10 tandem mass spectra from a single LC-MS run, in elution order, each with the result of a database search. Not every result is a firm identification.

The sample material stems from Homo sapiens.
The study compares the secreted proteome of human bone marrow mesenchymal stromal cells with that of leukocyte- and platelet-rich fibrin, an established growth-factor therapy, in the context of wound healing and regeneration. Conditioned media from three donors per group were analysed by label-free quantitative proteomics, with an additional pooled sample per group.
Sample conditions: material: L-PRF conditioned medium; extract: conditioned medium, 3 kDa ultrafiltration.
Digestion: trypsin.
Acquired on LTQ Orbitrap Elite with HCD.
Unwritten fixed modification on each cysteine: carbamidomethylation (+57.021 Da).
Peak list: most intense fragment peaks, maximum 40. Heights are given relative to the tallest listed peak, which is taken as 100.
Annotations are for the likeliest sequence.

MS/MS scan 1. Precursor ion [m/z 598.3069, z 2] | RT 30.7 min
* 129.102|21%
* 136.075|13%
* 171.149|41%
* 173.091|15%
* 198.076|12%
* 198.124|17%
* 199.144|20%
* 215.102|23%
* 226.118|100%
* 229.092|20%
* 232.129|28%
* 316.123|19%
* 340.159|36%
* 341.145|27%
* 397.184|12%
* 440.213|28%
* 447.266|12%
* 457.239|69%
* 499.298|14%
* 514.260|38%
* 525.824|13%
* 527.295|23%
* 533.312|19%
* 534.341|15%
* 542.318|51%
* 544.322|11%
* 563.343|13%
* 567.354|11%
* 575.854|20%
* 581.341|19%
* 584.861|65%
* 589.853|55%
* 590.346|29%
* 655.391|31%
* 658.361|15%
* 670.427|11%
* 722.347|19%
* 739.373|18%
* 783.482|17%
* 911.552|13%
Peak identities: 232.13 -> y2; 457.24 -> y4; 199.14 -> b2; 514.26 -> b5; 739.37 -> b7; 215.10 -> y2-NH3; 440.21 -> y4-NH3; 722.35 -> b7-NH3; 171.15 -> a2; 316.12 -> internal-NNS; 340.16 -> internal-PQN
Peptide matches:
1. VVNNSPQPQNV	0.80

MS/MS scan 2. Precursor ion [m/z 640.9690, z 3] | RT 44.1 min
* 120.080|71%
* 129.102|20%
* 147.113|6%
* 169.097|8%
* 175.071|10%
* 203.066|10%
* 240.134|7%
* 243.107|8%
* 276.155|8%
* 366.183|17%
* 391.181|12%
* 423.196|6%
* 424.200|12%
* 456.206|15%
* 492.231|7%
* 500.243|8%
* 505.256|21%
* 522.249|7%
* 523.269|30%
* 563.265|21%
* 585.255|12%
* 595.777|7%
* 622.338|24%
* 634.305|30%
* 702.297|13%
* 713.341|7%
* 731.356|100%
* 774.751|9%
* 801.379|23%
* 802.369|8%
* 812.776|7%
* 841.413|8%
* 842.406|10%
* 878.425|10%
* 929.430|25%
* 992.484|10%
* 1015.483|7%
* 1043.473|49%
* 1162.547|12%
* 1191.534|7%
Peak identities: 147.11 -> y1; 276.16 -> y2; 391.18 -> y3; 492.23 -> y4; 563.27 -> y5; 634.31 -> y6; 731.36 -> y7; 366.18 -> y7++; 878.43 -> y8; 203.07 -> b2; 702.30 -> b6; 801.38 -> b7; 929.43 -> b8; 1043.47 -> b9; 595.78 -> b10++; 129.10 -> y1-H2O; 713.34 -> y7-H2O; 175.07 -> a2; 1015.48 -> a9; 169.10 -> internal-PA; 240.13 -> internal-PAA; 243.11 -> internal-QN; 456.21 -> internal-PAATD; 500.24 -> internal-DVER; 585.26 -> internal-PAATDE; 120.08 -> Imm-F
Peptide matches:
1. SDVERDVQNFPAATDEK	0.99
PTMs: none; Organism: Homo sapiens

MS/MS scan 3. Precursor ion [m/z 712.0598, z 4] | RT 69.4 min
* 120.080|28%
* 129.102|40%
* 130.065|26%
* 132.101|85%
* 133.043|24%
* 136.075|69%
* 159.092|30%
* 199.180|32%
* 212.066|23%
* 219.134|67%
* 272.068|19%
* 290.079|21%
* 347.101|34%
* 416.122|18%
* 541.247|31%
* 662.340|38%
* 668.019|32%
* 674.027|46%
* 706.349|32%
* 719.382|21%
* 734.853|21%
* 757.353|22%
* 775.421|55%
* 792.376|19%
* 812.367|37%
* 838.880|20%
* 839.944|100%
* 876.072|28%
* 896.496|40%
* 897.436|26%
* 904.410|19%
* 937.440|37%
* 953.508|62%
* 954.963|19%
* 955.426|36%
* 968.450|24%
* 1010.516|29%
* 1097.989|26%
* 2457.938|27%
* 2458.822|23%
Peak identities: 132.10 -> y1; 219.13 -> y2; 955.43 -> b7; 812.37 -> b12++; 904.41 -> b14++; 968.45 -> b15++; 347.10 -> internal-CEG; 541.25 -> internal-QFQH; 120.08 -> Imm-F; 133.04 -> Imm-C(cam); 136.08 -> Imm-Y; 159.09 -> Imm-W
Peptide matches:
1. GKQYWEYQFQHQPSQEECEGSSL	0.90
PTMs: only the fixed ones; Organism: Homo sapiens

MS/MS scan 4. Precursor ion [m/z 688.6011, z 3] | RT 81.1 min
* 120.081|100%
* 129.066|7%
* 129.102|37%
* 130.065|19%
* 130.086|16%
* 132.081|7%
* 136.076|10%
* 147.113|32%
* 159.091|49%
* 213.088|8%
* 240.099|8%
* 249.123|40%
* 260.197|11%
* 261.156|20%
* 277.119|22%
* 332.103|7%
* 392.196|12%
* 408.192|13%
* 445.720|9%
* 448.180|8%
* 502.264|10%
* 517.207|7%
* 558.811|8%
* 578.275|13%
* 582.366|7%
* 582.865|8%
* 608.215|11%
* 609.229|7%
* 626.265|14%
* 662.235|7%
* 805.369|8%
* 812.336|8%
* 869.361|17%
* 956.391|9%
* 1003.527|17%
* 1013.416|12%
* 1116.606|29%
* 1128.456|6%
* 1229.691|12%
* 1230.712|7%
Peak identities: 147.11 -> y1; 261.16 -> y2; 408.19 -> y3; 626.27 -> y4; 812.34 -> y5; 869.36 -> y6; 956.39 -> y7; 1013.42 -> y8; 1128.46 -> y9; 277.12 -> b2; 448.18 -> b4; 608.22 -> b5; 129.10 -> y1-H2O; 130.09 -> y1-NH3; 609.23 -> y4-NH3; 805.37 -> y6-CH4SO; 249.12 -> a2; 332.10 -> internal-GNC; 120.08 -> Imm-F; 159.09 -> Imm-W
Peptide matches:
1. FEGNCAEQDGSGWW(diox)M(ox)NK	0.85
PTMs: dioxidation on W14 and oxidation on M15; Organism: Homo sapiens

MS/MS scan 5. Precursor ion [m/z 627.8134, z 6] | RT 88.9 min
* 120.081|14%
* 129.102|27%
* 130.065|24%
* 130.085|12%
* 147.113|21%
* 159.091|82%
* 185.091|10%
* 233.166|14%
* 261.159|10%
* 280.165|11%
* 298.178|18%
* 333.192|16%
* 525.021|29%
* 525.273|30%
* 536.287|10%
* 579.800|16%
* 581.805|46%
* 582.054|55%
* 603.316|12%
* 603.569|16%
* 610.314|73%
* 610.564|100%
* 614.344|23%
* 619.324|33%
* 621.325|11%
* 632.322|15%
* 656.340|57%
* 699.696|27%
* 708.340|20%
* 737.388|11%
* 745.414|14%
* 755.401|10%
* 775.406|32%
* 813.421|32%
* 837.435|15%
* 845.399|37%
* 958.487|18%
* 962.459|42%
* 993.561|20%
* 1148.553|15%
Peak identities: none made
Peptide matches: none found

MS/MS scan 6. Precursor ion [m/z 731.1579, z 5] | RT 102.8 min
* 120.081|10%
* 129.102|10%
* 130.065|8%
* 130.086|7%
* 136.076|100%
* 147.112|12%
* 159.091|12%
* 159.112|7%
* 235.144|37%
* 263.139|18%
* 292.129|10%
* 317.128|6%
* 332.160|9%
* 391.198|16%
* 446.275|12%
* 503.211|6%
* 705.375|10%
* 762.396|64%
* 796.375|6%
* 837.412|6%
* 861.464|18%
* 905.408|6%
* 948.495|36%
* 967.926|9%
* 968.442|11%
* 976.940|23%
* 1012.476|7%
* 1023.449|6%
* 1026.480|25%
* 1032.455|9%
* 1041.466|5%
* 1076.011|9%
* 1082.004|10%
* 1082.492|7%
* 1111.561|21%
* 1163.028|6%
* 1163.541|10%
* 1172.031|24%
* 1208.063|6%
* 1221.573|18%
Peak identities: 147.11 -> y1; 446.28 -> y3; 705.38 -> y5; 762.40 -> y6; 861.46 -> y7; 948.50 -> y8; 1111.56 -> y9; 263.14 -> b2; 391.20 -> b3; 1172.03 -> b21++; 1221.57 -> b22++; 129.10 -> y1-H2O; 130.09 -> y1-NH3; 1163.03 -> b21-H2O++; 235.14 -> a2; 292.13 -> internal-YQ; 317.13 -> internal-GMQ; 136.08 -> Imm-Y; 159.09 -> Imm-W
Peptide matches:
1. VYQPQPHPQPPPYGHCVTDSGVVYSVGMQWLK	0.90
PTMs: only the fixed ones; Organism: Homo sapiens

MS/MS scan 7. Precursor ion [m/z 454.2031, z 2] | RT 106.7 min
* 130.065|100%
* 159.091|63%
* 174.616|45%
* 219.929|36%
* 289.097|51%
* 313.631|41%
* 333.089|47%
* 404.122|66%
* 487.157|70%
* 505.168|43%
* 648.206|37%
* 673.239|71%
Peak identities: 333.09 -> b3; 404.12 -> b4; 505.17 -> b5; 487.16 -> b5-H2O; 673.24 -> b6-H2O; 289.10 -> internal-CGA; 159.09 -> Imm-W
Peptide matches:
1. DCGATWVV	0.45

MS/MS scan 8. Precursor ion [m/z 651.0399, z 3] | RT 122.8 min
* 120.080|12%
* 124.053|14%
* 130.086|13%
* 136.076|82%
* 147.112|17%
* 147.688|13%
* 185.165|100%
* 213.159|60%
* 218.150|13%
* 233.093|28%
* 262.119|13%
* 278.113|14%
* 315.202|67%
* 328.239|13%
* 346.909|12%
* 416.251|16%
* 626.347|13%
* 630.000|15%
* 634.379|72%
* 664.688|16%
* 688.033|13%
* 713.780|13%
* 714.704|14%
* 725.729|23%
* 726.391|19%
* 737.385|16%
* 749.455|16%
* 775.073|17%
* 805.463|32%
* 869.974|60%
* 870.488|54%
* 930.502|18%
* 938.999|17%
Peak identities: 147.11 -> y1; 218.15 -> y2; 315.20 -> y3; 416.25 -> y4; 634.38 -> y12++; 805.46 -> y16++; 869.97 -> y17++; 213.16 -> b2; 130.09 -> y1-NH3; 185.17 -> a2
Peptide matches:
1. VLEGGIDPILRGLMATPAK	0.90
PTMs: none; Organism: Homo sapiens

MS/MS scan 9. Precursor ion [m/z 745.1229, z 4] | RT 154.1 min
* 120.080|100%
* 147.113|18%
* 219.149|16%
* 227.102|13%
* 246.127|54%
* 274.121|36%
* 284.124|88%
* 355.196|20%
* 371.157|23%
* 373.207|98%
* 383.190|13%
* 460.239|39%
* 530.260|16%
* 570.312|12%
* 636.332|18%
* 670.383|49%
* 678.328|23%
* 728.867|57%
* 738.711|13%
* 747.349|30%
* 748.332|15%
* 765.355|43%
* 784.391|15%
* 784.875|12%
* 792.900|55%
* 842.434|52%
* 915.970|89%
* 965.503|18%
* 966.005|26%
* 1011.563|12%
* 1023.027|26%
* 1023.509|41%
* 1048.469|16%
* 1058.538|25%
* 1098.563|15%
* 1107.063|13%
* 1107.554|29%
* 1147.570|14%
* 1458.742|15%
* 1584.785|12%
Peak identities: 147.11 -> y1; 373.21 -> y3; 460.24 -> y4; 670.38 -> y6; 1011.56 -> y9; 570.31 -> y10++; 728.87 -> y12++; 1584.79 -> y13; 792.90 -> y13++; 842.43 -> y14++; 915.97 -> y15++; 965.50 -> y16++; 1023.03 -> y17++; 1058.54 -> y18++; 1107.06 -> y19++; 274.12 -> b2; 678.33 -> b6; 765.36 -> b7; 1048.47 -> b10; 355.20 -> y3-H2O; 784.39 -> y13-NH3++; 747.35 -> b7-H2O; 246.13 -> a2; 227.10 -> internal-PE; 284.12 -> internal-PAD; 371.16 -> internal-SPAD; 383.19 -> internal-PADV; 530.26 -> internal-PADVF; 120.08 -> Imm-F; 966.01 -> y16++ isotope
Peptide matches:
1. CLVTGFSPADVFVQWMQRGQPLSPEK	0.99
PTMs: only the fixed ones; Organism: Homo sapiens

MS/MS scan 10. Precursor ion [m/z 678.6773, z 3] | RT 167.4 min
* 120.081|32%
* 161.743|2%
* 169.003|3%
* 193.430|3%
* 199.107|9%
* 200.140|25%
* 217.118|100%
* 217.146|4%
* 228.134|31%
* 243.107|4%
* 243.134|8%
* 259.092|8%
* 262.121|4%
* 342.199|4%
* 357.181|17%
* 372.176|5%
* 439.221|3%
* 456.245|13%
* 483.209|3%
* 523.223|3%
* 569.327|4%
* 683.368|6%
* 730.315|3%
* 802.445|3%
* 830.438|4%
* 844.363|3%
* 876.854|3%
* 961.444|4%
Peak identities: 217.12 -> y2; 228.13 -> b2; 456.25 -> b4; 569.33 -> b5; 683.37 -> b6; 830.44 -> b7; 199.11 -> y2-H2O; 439.22 -> b4-NH3; 200.14 -> a2; 802.45 -> a7; 243.11 -> internal-NQ; 243.13 -> internal-LE; 259.09 -> internal-EE; 372.18 -> internal-IEE; 120.08 -> Imm-F
Peptide matches:
1. NLEVLNFFNNQIEELPT	0.90
PTMs: none; Organism: Homo sapiens